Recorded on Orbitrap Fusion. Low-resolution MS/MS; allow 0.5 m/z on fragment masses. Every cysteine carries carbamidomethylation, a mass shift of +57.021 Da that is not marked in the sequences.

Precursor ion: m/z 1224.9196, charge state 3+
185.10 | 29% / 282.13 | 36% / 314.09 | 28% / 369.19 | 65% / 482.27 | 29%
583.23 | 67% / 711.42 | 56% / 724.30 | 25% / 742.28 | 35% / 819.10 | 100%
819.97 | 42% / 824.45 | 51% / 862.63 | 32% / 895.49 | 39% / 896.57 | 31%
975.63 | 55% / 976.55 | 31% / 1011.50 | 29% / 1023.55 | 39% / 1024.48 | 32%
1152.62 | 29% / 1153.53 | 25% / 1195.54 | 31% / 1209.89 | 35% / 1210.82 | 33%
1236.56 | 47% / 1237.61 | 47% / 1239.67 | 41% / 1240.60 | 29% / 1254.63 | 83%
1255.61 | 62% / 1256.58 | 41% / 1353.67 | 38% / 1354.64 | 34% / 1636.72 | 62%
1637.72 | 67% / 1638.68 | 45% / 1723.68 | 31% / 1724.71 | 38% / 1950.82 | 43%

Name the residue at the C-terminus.
R, that is, arginine.

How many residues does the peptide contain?
It contains 33 residues.

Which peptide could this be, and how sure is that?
{"EK(+8.01)EPSYPMPVQETQAPESPGENSEQALQTLSPR(+10.01)": "99%"}

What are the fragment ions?
mz,ion
185.10,y1
282.13,y2
369.19,y3
482.27,y4
583.23,y5
711.42,y6
824.45,y7
895.49,y8
1023.55,y9
1152.62,y10
1239.67,y11
1353.67,y12
1636.72,y15
819.10,y15++
742.28,b6
724.30,b6-H2O
862.63,y16++ or b15++
975.63,y18++ or b17++
1723.68,b15 or y16
1024.48,y9 isotope
1153.53,y10 isotope
1240.60,y11 isotope
1354.64,y12 isotope
1637.72,y15 isotope

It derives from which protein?
Mitochondrial antiviral-signaling protein (MAVS, Q7Z434), residues 135 to 167.

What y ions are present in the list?
y1, y2, y3, y4, y5, y6, y7, y8, y9, y10, y11, y12 and y15.

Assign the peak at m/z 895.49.
The m/z 895.49 peak is y8, meaning the last 8 residues (ALQTLSPR), charge 1+.

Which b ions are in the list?
b6.